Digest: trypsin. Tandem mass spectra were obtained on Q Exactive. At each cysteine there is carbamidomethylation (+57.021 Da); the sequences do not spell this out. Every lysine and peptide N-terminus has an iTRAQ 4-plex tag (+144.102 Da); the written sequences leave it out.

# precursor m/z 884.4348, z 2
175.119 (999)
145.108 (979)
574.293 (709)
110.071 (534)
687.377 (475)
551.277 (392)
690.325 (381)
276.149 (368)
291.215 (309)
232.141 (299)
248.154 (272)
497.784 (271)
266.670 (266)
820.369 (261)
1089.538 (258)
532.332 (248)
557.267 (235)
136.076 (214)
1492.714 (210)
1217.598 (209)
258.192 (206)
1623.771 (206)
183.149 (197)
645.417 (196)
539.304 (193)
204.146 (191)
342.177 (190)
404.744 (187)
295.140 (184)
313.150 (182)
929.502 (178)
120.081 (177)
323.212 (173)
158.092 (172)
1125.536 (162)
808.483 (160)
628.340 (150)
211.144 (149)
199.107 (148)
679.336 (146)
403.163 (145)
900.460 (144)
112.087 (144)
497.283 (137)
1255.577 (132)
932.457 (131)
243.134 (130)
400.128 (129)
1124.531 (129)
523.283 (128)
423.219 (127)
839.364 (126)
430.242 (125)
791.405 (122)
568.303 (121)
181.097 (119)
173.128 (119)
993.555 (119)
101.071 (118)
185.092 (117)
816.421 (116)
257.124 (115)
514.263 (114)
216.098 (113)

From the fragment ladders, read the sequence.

With a charge of 2+, the precursor at m/z 884.4348 amounts to 1766.855 Da as a neutral molecule.

y ions, from the C-terminus, starting at water plus a proton (19.018):
y1 175.119: +156.101 = R
y? 574.293: +399.174 = an open gap
y? 687.377: +113.084 = L/I
y? 816.421: +129.044 = E
y? 929.502: +113.081 = L/I
y? 1089.538: +160.036 = C(+57.02)
y? 1217.598: +128.060 = Q
y? 1492.714: +275.116 = maybe F + Q; order not shown
Gap between the last y ion and the whole peptide (MH+): 275.15 = M with the terminal +144.10

b series, read from the N-terminus, beginning at a proton (1.007):
b1 276.149: +275.142 = M with the terminal +144.10
b2 423.219: +147.070 = F
b3 551.277: +128.058 = Q
b4 679.336: +128.059 = Q
b5 839.364: +160.028 = C(+57.02)

What the steps support is MFQQCLEL{399.174}R; they leave the rest open. Mass does not tell L from I, so L stands for either.

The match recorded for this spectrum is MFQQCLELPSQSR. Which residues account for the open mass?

Gap 399.174 -> PSQS (399.175)
Calculated mass 1766.857 Da; observed 1766.855 Da.

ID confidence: secure, 99%
Explained peaks: 101.071 = imm. Q, 112.087 = imm. R-NH3, 120.081 = imm. F, 145.108 = intact tag, 158.092 = y1-NH3, 175.119 = y1, 248.154 = a1, 276.149 = b1, 295.140 = internal-PSQ-H2O, 313.150 = internal-PSQ, 403.163 = internal-CLE, 423.219 = b2, 523.283 = a3, 551.277 = b3, 557.267 = y5-NH3, 574.293 = y5, 679.336 = b4, 687.377 = y6, 816.421 = y7, 839.364 = b5, 929.502 = y8, 1089.538 = y9, 1217.598 = y10, 1492.714 = y12